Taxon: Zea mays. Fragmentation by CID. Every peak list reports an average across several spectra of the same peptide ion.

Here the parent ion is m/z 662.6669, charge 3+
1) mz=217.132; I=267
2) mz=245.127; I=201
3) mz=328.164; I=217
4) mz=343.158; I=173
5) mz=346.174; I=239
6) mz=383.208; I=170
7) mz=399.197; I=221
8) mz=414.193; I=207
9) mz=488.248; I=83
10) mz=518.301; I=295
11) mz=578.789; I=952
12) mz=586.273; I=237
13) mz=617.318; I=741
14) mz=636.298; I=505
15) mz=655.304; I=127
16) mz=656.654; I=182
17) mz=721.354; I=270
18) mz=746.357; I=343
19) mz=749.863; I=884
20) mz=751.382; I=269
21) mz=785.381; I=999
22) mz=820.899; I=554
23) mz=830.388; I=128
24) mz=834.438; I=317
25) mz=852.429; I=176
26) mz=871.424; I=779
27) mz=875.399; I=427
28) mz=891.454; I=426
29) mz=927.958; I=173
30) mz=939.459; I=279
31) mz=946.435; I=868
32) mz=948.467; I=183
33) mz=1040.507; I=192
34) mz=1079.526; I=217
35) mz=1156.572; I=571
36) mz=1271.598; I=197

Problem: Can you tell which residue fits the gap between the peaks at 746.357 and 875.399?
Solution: Observed difference: 129.042. Matching residue: glutamate (E). Residue mass: 129.043.

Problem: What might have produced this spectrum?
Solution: MLTAAGGIDPIAEEPHHAR
Conf.: confident, 99%

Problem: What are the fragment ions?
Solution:
a(2) 217.132
b(2) 245.127
b(3)-H2O 328.164
int GGID 343.158
b(3) 346.174
y(3) 383.208
b(4)-H2O 399.197
b(5) 488.248
y(10)++ 578.789
y(5) 617.318
y(11)++ 636.298
precursor-H2O+++ 656.654
y(13)++ 721.354
y(6) 746.357
y(14)++ 749.863
y(15)++ 785.381
y(16)++ 820.899
b(9) 830.388
y(17)++ 871.424
y(7) 875.399
y(18)++ 927.958
y(8) 946.435
y(10) 1156.572
y(11) 1271.598

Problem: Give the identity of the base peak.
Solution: The peak at m/z 785.381 is y(15)++: the last 15 residues (AGGIDPIAEEPHHAR), charge 2+.

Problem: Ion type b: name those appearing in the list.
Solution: b2, b3, b5 and b9.